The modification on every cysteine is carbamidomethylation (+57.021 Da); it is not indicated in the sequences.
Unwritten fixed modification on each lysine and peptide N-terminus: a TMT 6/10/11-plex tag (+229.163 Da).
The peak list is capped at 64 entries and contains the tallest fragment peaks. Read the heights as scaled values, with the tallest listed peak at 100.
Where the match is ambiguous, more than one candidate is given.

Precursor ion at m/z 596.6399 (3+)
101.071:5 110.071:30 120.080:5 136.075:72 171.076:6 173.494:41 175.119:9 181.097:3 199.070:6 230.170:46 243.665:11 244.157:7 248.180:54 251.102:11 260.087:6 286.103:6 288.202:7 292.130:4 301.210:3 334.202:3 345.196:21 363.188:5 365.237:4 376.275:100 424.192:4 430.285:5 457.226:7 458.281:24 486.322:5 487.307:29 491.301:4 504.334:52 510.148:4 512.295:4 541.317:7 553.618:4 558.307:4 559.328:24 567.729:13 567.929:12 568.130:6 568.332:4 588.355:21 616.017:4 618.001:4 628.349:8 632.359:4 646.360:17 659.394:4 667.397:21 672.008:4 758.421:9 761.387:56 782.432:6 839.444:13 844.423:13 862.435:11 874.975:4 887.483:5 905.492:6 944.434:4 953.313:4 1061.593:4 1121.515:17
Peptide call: DITSDTSGDYQK
Confidence: almost certain, 99%
Calculated mass: 1786.8991 Da
Intensity explained: 62%
Backbone bonds with an ion: 10 of 11
Neutral mass: 1786.898 Da
Order not fixed by the main ion series: G8-D9
What each peak is:
y1: 376.275
imm Y: 136.075
b5: 761.387
y2: 504.334
intact tag: 230.170
y2-NH3: 487.307
b3: 559.328
b2: 458.281
b1: 345.196
y3: 667.397
b9: 1121.515
b4: 646.360
y5: 839.444
b6-H2O: 844.423
b6: 862.435
b4-H2O: 628.349
y2-NH3²⁺: 244.157
b3-H2O: 541.317
SGD internal: 260.087
a2: 430.285
y2-H2O: 486.322
imm Q: 101.071
YQ internal: 292.130
y3²⁺: 334.202
Another precursor seems to contribute: QAEVTFVGHPDK/3 at m/z 596.00, with y2 491.301, b3 558.307, y3 588.355, b5 758.421, y5 782.432, b6 905.492

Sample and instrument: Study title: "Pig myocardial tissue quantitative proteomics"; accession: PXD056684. The sample derives from Sus scrofa domesticus. The study asks how low cumulative doses of doxorubicin affect the myocardium of pigs with pre-existing left ventricular pressure overload from aortic banding. Sixteen pigs were split into control, doxorubicin, banding and banding plus doxorubicin groups, and the heart tissue was analysed by TMT10plex quantitative proteomics, with groups mixed within each multiplex run. The sample: strain: Large White; material: myocardial tissue. Enzyme used for proteolysis: trypsin. The peptide ions were fragmented by HCD; the mass spectrometer was Orbitrap Fusion.